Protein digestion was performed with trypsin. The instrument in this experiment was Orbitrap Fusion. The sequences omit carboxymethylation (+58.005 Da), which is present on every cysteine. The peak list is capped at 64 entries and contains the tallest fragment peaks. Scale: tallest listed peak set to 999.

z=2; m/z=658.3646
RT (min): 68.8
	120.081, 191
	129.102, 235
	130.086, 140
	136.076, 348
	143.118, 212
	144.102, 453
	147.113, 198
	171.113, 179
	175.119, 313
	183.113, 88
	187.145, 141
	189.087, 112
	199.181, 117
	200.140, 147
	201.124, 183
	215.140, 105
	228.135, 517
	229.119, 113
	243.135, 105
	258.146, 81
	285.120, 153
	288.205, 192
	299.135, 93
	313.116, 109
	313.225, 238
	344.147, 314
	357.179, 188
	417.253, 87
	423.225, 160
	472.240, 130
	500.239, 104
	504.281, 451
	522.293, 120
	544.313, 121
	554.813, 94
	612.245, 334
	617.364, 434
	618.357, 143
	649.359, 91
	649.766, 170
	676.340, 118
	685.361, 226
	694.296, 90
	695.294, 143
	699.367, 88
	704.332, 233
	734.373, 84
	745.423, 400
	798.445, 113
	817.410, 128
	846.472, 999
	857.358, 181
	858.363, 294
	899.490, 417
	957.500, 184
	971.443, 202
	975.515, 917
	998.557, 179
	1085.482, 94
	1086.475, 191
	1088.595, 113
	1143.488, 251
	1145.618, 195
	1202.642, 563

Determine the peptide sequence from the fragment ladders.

Precursor m/z 658.3646 at 2+ works out to 1314.715 Da neutral mass.

y ladder (C-terminus first), start = water + proton (19.018):
y1 175.119: +156.101 = R
y2 288.205: +113.086 = L/I
y3 417.253: +129.048 = E
y4 504.281: +87.028 = S
y5 617.364: +113.083 = L/I
y6 745.423: +128.059 = Q
y7 846.472: +101.049 = T
y8 975.515: +129.043 = E
y9 1088.595: +113.080 = L/I
y10 1145.618: +57.023 = G
y11 1202.642: +57.024 = G
From the final y ion to the full peptide (MH+): 113.08 = L/I

b series, reading in from the N-terminus, initial value a proton (1.007):
b2 171.113: +170.106 = maybe A + V, or G + L/I; order not shown
b3 228.135: +57.022 = G
b 699.367: +471.232 = a gap, left open
b 899.490: +200.123 = maybe L/I + S, or T + V; order not shown
Subtract the last b ion from the whole peptide (MH+, less water): 398.22 = a gap, left open

Calculated mass 1314.714 Da; matched peptide IGGLETQLSELR. Note that the steps do not separate L from I.

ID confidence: 0.99
Explained peaks:
846.472 y7
975.515 y8
1202.642 y11
228.135 b3
504.281 y4
617.364 y5
899.490 b9
745.423 y6
175.119 y1
143.118 a2
1145.618 y10
288.205 y2
357.179 int(GGLE)
957.500 y8-18
201.124 int(LS)
171.113 b2
200.140 a3
472.240 int(LETQ)
1088.595 y9
243.135 int(LE)
215.140 int(LE-28)
649.359 precursor-18^2+
183.113 int(LS-18)
699.367 b7
417.253 y3